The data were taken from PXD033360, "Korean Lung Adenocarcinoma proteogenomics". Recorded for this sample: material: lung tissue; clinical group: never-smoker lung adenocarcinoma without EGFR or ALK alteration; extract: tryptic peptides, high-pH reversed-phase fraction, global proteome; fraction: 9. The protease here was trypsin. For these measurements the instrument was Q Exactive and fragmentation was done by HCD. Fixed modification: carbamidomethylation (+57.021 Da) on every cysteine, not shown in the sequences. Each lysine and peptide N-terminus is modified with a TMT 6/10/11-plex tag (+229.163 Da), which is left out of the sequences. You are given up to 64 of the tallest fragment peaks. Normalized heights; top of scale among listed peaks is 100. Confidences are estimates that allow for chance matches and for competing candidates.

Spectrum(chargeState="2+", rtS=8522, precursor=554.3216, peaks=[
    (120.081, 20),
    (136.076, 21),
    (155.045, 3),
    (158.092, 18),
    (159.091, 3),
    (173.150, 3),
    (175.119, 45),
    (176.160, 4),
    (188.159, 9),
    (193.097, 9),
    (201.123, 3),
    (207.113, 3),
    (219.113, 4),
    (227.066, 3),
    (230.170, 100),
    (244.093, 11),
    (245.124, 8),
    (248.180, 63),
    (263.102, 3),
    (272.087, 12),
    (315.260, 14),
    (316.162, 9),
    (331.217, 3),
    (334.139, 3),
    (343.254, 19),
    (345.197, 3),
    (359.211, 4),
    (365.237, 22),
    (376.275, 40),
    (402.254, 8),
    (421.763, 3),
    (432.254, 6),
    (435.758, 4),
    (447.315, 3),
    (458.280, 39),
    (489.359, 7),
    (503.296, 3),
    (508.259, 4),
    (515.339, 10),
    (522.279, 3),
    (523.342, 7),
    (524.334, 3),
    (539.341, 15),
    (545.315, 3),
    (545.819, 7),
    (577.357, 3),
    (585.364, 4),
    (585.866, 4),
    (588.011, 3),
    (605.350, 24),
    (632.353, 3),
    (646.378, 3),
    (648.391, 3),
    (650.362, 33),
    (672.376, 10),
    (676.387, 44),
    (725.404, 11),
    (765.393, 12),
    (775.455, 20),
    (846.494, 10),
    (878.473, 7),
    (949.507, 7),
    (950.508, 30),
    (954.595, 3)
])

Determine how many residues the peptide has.
Length: 8 residues.

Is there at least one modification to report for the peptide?
Yes, the following: deamidation on N2.

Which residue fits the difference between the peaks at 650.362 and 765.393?
gap=115.031; residue=asparagine (N) with deamidation; residue mass=115.027

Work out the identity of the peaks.
175.119: y1 +R, 432.254: y4 +VAS, 503.296: y5 +A, 650.362: y6 +F, 765.393: y7 +N(+0.98), 343.254: b1 +L, 458.280: b2 +N(+0.98), 605.350: b3 +F, 676.387: b4 +A, 775.455: b5 +V, 846.494: b6 +A, 158.092: y1-NH3, 245.124: y2-NH3, 316.162: y3-NH3, 632.353: y6-H2O, 315.260: a1, 577.357: a3, 648.391: a4, 545.315: precursor-H2O++, 219.113: internal-FA, 263.102: internal-N(+0.98)F, 334.139: internal-N(+0.98)FA, 120.081: imm F, 230.170: cleaved tag

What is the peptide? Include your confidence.
- LN(+0.98)FAVASR, probability 99%

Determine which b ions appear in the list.
b1, b2, b3, b4, b5 and b6.

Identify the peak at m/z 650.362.
The peak at m/z 650.362 comes from y6, that is, the last 6 residues (FAVASR), charge 1+.